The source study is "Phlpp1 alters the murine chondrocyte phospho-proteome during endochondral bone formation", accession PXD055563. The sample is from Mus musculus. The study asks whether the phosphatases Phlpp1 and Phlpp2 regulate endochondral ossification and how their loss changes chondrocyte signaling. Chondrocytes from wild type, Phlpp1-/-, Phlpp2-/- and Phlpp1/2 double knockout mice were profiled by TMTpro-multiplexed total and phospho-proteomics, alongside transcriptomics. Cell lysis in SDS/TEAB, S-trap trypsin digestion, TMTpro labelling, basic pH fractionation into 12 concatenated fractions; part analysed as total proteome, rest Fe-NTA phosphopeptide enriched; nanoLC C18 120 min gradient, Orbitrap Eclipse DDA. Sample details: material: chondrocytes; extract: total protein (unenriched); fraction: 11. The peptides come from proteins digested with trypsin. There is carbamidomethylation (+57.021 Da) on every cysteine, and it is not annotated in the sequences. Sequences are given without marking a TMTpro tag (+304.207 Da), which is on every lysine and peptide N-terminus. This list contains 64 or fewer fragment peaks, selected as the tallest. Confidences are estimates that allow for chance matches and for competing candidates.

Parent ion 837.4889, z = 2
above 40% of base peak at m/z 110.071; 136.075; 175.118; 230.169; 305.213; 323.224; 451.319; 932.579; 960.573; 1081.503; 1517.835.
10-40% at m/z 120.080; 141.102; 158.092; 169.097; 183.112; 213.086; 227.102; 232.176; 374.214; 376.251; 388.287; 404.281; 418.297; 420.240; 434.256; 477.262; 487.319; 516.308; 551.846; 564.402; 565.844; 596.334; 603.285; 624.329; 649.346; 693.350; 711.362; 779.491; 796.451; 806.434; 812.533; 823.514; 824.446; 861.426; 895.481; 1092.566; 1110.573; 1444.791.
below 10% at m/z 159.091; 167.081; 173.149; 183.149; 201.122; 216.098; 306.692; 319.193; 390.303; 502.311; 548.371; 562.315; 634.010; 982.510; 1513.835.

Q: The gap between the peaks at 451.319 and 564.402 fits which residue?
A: Peak-to-peak difference 113.083; matches leucine or isoleucine (L/I), residue mass 113.084.

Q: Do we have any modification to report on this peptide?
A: No, none.

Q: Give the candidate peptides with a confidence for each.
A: DGFSLASQLK - secure

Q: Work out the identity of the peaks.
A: 451.319 (y1), 564.402 (y2), 779.491 (y4), 420.240 (b1), 477.262 (b2), 624.329 (b3), 711.362 (b4), 824.446 (b5), 895.481 (b6), 982.510 (b7), 1110.573 (b8), 693.350 (b4-H2O), 806.434 (b5-H2O), 1092.566 (b8-H2O), 596.334 (a3), 796.451 (a5), 120.080 (immonium F), 305.213 (cleaved tag)

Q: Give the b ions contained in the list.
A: b1, b2, b3, b4, b5, b6, b7 and b8.

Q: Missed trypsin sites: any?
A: None present.

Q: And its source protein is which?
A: Unconventional myosin-XVIIIa (Myo18a, Q9JMH9), residues 358 to 367.

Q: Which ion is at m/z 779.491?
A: The m/z 779.491 peak is y4, meaning the last 4 residues (SQLK), charge 1+.